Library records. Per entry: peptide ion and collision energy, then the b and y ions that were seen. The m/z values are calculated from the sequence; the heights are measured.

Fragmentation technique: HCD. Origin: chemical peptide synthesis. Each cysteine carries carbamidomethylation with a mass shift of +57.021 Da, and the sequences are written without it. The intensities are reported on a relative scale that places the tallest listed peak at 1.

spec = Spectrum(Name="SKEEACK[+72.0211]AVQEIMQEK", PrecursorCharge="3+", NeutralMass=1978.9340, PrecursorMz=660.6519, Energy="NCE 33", peak_list=[(147.1128, 0.610, "y(1)"), (216.1343, 0.264, "b(2)"), (276.1554, 0.278, "y(2)"), (345.1768, 0.135, "b(3)"), (404.2140, 0.367, "y(3)"), (535.2545, 0.977, "y(4)"), (545.2566, 0.208, "b(5)"), (648.3385, 0.673, "y(5)"), (777.3811, 0.872, "y(6)"), (905.4397, 1.000, "y(7)"), (1004.5081, 0.744, "y(8)"), (1075.5452, 0.923, "y(9)")])

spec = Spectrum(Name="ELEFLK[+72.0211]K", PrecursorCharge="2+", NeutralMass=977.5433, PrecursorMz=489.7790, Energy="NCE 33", peak_list=[(147.1128, 0.235, "y(1)"), (243.1339, 0.134, "b(2)"), (304.1943, 0.021, "y(4)^2"), (347.2289, 1.000, "y(2)"), (460.3130, 0.508, "y(3)"), (607.3813, 0.559, "y(4)"), (736.4240, 0.370, "y(5)"), (849.5081, 0.019, "y(6)")])

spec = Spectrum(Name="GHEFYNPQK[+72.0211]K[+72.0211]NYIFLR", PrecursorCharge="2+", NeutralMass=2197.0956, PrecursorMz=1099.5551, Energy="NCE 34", peak_list=[(175.1190, 0.226, "y(1)"), (195.0876, 0.642, "b(2)"), (288.2030, 0.066, "y(2)"), (324.1302, 0.723, "b(3)"), (435.2714, 0.114, "y(3)"), (471.1987, 0.251, "b(4)"), (634.2620, 0.135, "b(5)"), (725.9062, 0.058, "y(10)^2"), (748.3049, 0.145, "b(6)"), (825.4617, 0.095, "y(6)"), (1025.5779, 0.112, "y(7)"), (1173.5323, 0.038, "b(9)"), (1225.6940, 0.122, "y(8)"), (1353.7526, 0.089, "y(9)"), (1450.8053, 1.000, "y(10)"), (1564.8481, 0.420, "y(11)"), (1727.9115, 0.189, "y(12)"), (1874.9800, 0.114, "y(13)")])

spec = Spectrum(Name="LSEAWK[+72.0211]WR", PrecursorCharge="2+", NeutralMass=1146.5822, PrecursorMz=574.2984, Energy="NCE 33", peak_list=[(175.1190, 0.416, "y(1)"), (201.1234, 0.284, "b(2)"), (330.1660, 0.084, "b(3)"), (361.1983, 0.412, "y(2)"), (374.2005, 0.074, "y(4)^2"), (401.2031, 0.056, "b(4)"), (409.7190, 0.017, "y(5)^2"), (517.7563, 0.087, "y(7)^2"), (561.3143, 0.625, "y(3)"), (587.2824, 0.026, "b(5)"), (747.3937, 0.919, "y(4)"), (787.3985, 0.017, "b(6)"), (818.4308, 0.954, "y(5)"), (947.4734, 0.816, "y(6)"), (1034.5054, 1.000, "y(7)")])

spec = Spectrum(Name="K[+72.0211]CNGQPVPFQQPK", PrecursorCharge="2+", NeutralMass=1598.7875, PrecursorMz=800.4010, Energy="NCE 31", peak_list=[(147.1128, 0.243, "y(1)"), (244.1656, 0.408, "y(2)"), (361.1540, 0.059, "b(2)"), (372.2242, 0.079, "y(3)"), (422.2398, 0.006, "y(7)^2"), (532.2184, 0.120, "b(4)"), (563.3062, 0.010, "y(10)^2"), (647.3511, 0.023, "y(5)"), (744.4039, 1.000, "y(6)"), (843.4723, 0.008, "y(7)"), (940.5251, 0.904, "y(8)"), (953.4509, 0.004, "b(8)"), (1068.5836, 0.018, "y(9)"), (1125.6051, 0.081, "y(10)"), (1239.6481, 0.154, "y(11)"), (1399.6787, 0.010, "y(12)")])

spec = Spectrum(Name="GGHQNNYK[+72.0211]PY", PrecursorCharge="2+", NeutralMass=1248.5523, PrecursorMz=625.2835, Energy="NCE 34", peak_list=[(182.0812, 0.016, "y(1)"), (252.1091, 0.048, "b(3)"), (279.1339, 1.000, "y(2)"), (380.1677, 0.097, "b(4)"), (479.2500, 0.029, "y(3)"), (486.2201, 0.004, "b(8)^2"), (494.2106, 0.058, "b(5)"), (499.7325, 0.004, "y(7)^2"), (534.7465, 0.003, "b(9)^2"), (608.2535, 0.088, "b(6)"), (771.3169, 0.252, "b(7)"), (971.4330, 0.192, "b(8)")])

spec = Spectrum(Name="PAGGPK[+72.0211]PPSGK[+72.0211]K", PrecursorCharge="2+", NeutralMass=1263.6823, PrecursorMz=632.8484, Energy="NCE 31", peak_list=[(147.1128, 0.075, "y(1)"), (169.0972, 0.238, "b(2)"), (226.1186, 0.144, "b(3)"), (283.1401, 0.197, "b(4)"), (347.2289, 0.034, "y(2)"), (380.1928, 0.029, "b(5)"), (387.7109, 0.001, "b(8)^2"), (404.2504, 0.043, "y(3)"), (431.2269, 0.003, "b(9)^2"), (443.2556, 0.011, "y(7)^2"), (491.2824, 0.026, "y(4)"), (491.7820, 0.164, "y(8)^2"), (520.2928, 0.051, "y(9)^2"), (548.8035, 0.037, "y(10)^2"), (559.7957, 0.001, "b(11)^2"), (580.3090, 0.284, "b(6)"), (584.3220, 0.020, "y(11)^2"), (588.3351, 0.112, "y(5)"), (677.3617, 0.024, "b(7)"), (685.3879, 1.000, "y(6)"), (774.4145, 0.004, "b(8)"), (861.4465, 0.007, "b(9)"), (885.5040, 0.035, "y(7)"), (918.4680, 0.013, "b(10)"), (982.5568, 0.124, "y(8)"), (1039.5782, 0.075, "y(9)"), (1096.5997, 0.228, "y(10)"), (1118.5841, 0.017, "b(11)"), (1167.6368, 0.123, "y(11)")])

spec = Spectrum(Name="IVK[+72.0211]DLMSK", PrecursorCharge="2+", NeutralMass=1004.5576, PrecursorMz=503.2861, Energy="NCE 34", peak_list=[(147.1128, 0.100, "y(1)"), (213.1598, 0.141, "b(2)"), (234.1448, 0.227, "y(2)"), (365.1853, 0.201, "y(3)"), (397.2098, 0.058, "y(6)^2"), (413.2758, 0.027, "b(3)"), (430.2333, 0.069, "b(7)^2"), (446.7440, 0.122, "y(7)^2"), (478.2694, 0.244, "y(4)"), (528.3028, 0.120, "b(4)"), (593.2963, 0.330, "y(5)"), (641.3868, 0.015, "b(5)"), (793.4124, 1.000, "y(6)"), (892.4808, 0.478, "y(7)")])

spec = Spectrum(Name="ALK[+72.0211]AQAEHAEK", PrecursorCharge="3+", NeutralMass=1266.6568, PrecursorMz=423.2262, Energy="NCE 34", peak_list=[(147.1128, 0.571, "y(1)"), (185.1284, 0.295, "b(2)"), (242.6293, 0.079, "y(4)^2"), (276.1554, 0.241, "y(2)"), (342.6692, 0.082, "y(6)^2"), (347.1925, 0.437, "y(3)"), (385.2445, 0.491, "b(3)"), (442.2170, 0.132, "y(8)^2"), (456.2816, 0.064, "b(4)"), (484.2514, 0.740, "y(4)"), (542.2751, 0.260, "y(9)^2"), (584.3402, 0.057, "b(5)"), (613.2940, 0.355, "y(5)"), (684.3311, 1.000, "y(6)"), (812.3897, 0.412, "y(7)"), (883.4268, 0.792, "y(8)")])

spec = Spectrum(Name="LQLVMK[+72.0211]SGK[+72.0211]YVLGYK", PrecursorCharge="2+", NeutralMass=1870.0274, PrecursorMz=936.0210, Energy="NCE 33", peak_list=[(147.1128, 0.073, "y(1)"), (242.1499, 1.000, "b(2)"), (310.1761, 0.048, "y(2)"), (355.2340, 0.497, "b(3)"), (367.1976, 0.217, "y(3)"), (454.3024, 0.091, "b(4)"), (480.2816, 0.267, "y(4)"), (579.3501, 0.123, "y(5)"), (585.3429, 0.019, "b(5)"), (643.8531, 0.024, "y(10)^2"), (709.3734, 0.030, "y(11)^2"), (742.4134, 0.129, "y(6)"), (785.4590, 0.012, "b(6)"), (929.5125, 0.009, "b(8)"), (942.5295, 0.041, "y(7)"), (999.5510, 0.222, "y(8)"), (1086.5830, 0.498, "y(9)"), (1286.6991, 0.276, "y(10)"), (1417.7396, 0.431, "y(11)"), (1516.8080, 0.191, "y(12)"), (1629.8921, 0.128, "y(13)")])